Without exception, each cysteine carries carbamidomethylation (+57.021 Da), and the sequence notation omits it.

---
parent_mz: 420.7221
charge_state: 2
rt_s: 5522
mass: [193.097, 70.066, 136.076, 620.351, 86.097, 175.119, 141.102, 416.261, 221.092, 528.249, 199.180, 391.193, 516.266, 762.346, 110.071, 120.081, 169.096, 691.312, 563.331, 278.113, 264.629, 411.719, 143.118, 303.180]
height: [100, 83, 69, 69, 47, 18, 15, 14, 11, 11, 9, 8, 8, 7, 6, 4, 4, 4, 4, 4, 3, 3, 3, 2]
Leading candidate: GYGFIQR
Reliability: very high
PTMs: none; Chemical formula: C39H57N11O10; Monoisotopic mass: 839.4290 Da; Share of listed intensity explained: 68%; Bond coverage: 5 of 6; Protein: Major cold shock protein (cspA-I, Q88MP8); Position in protein: 17-23; Protein's organism: Pseudomonas putida; Precursor neutral mass: 839.430 Da
Explained peaks: {"y1": 175.119, "y2": 303.180, "y3": 416.261, "y4": 563.331, "y5": 620.351, "b2": 221.092, "b3": 278.113, "a2": 193.097, "precursor-H2O++": 411.719, "imm(L/I)": 86.097, "imm(F)": 120.081, "imm(Y)": 136.076}

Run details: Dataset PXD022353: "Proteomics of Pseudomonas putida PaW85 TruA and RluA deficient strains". Organism: Pseudomonas putida KT2440. Sample conditions: strain: PaW85 (KT2440 isogenic); material: whole cells; genotype: wild type; medium: M9 glucose + casamino acids; time: mid-log phase. Enzyme: trypsin. Which instrument? LTQ Orbitrap XL.